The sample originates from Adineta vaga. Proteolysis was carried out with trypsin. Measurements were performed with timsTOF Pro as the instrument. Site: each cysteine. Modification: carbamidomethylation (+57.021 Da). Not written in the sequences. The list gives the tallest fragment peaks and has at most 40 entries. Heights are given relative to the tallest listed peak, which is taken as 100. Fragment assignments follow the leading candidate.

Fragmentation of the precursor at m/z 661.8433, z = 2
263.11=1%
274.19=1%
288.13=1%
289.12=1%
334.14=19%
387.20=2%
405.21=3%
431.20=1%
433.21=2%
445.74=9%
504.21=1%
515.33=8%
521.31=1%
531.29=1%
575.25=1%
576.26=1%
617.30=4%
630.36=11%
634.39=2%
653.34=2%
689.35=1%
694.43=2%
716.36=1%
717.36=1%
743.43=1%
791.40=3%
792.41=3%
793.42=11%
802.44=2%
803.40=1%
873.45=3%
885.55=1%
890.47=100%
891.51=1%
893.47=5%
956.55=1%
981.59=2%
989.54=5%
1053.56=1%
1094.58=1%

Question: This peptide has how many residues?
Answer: Residue count: 11.

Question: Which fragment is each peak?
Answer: y2 274.19; b3 334.14; a4 405.21; b4 433.21; y7(2+) 445.74; int(PYDQ) 504.21; y4 515.33; y5 630.36; int(PYDQLV) 716.36; y6 793.42; y7-17 873.45; y7 890.47; y8 989.54

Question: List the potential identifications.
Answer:
* ADFVPYDQLVR, probability 0.99

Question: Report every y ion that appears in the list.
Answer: y2, y4, y5, y6, y7 and y8.

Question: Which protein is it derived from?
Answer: SAM domain-containing protein (EDS130_LOCUS39850, A0A815PZ21, Adineta ricciae), residues 750 to 760; number of other genes with the same peptide: 2.

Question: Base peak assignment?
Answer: The peak at m/z 890.47 is the ion y7, which here means the last 7 residues (PYDQLVR), charge 1+.

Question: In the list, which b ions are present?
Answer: b3 and b4.